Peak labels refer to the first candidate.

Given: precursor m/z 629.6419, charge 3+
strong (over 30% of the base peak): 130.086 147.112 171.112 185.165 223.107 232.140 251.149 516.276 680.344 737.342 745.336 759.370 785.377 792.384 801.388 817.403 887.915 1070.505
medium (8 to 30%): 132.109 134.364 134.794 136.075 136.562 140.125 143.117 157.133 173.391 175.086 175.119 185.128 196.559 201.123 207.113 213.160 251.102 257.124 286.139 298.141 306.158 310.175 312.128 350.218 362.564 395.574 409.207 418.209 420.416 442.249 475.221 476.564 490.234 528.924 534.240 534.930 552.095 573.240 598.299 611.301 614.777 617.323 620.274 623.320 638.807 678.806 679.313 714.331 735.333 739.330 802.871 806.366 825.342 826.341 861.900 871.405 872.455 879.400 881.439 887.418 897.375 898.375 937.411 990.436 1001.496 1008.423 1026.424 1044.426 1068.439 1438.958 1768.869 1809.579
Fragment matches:
m/z 147.11: y1
m/z 623.32: y5
m/z 680.34: y6
m/z 817.40: y7
m/z 409.21: y7 2+
m/z 638.81: y11 2+
m/z 801.39: y14 2+
m/z 887.42: y16 2+
m/z 171.11: b2
m/z 286.14: b3
m/z 611.30: b6
m/z 1070.51: b10
m/z 130.09: y1-NH3
m/z 792.38: y14-H2O 2+
m/z 861.90: b16-H2O 2+
m/z 143.12: a2
m/z 887.92: y16 2+ iso1
What it could be: {"IGDPLDRSTDHGPQNHK": 0.99}
PTMs: none
Theoretical neutral mass: 1885.9031 Da
Precursor mass error: +0.4 ppm
Intensity explained: 26%
Bond coverage: 8 of 16
Precursor neutral mass: 1885.904 Da

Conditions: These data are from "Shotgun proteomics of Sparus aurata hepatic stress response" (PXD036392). The biological source of the sample is Sparus aurata. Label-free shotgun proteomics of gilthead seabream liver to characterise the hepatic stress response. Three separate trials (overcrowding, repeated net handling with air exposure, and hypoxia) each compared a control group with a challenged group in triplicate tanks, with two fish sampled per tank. Experimental condition: material: liver; trial: net handling; time: 45 days. Enzyme: trypsin. Acquired on Q Exactive.